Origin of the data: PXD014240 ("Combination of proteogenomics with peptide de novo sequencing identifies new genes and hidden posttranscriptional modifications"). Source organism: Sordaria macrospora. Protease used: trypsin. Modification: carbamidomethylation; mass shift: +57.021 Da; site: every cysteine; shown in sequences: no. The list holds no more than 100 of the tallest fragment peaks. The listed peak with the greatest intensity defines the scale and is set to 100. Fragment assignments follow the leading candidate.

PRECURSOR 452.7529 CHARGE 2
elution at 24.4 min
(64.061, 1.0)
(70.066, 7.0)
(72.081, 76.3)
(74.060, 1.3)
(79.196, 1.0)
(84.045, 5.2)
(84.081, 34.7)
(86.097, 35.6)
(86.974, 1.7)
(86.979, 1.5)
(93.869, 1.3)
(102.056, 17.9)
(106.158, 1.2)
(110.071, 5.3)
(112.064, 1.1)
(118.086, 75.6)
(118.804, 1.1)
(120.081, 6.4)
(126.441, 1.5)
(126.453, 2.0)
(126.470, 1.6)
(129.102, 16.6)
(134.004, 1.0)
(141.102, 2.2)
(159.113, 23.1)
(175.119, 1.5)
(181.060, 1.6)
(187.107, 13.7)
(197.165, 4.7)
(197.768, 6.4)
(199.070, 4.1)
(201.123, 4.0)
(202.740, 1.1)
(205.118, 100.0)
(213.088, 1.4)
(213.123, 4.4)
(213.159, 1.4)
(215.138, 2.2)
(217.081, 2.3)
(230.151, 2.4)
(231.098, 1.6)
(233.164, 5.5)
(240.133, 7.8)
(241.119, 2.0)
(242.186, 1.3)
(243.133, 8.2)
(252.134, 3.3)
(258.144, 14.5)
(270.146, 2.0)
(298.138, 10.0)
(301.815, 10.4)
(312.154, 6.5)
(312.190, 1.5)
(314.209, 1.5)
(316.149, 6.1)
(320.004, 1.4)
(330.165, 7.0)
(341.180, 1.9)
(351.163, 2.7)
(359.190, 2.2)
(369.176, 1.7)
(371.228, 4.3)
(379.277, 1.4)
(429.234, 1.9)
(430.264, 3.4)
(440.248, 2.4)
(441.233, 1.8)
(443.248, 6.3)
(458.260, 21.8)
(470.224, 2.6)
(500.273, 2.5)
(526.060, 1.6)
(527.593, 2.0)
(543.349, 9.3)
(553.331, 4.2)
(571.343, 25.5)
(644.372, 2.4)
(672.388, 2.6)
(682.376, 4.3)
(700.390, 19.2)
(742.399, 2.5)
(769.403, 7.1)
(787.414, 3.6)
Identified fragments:
ion	m/z
y1	118.09
y2	205.12
b2	258.14
b3	359.19
b4	458.26
b5	571.34
b6	700.39
b7	787.41
y2-H2O	187.11
y3-H2O	316.15
y4-H2O	429.23
b2-H2O	240.13
b2-NH3	241.12
b3-H2O	341.18
b4-H2O	440.25
b4-NH3	441.23
b5-H2O	553.33
b6-H2O	682.38
b7-H2O	769.40
a2	230.15
a4	430.26
a5	543.35
a6	672.39
internal ES-H2O	199.07
internal TV	201.12
internal ET-H2O	213.09
internal VL	213.16
internal LE-CO	215.14
internal ES	217.08
internal ET	231.10
internal LE	243.13
internal ETV-H2O	312.15
internal TVL	314.21
internal ETV	330.17
internal ETVL	443.25
V immonium	72.08
T immonium	74.06
E-H2O immonium	84.05
K-NH3 immonium	84.08
L/I immonium	86.10
E immonium	102.06
Top candidate: KETVLESV, confident, 99%
Calculated monoisotopic mass: 903.4913 Da
Bonds covered: 6 of 7
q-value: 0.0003
Source protein: Small ribosomal subunit protein eS1 (RPS1, A0A8S8ZXF1)
Residues: 249-256
Measured neutral mass: 903.491 Da
Stretches of unproven order: K1-E2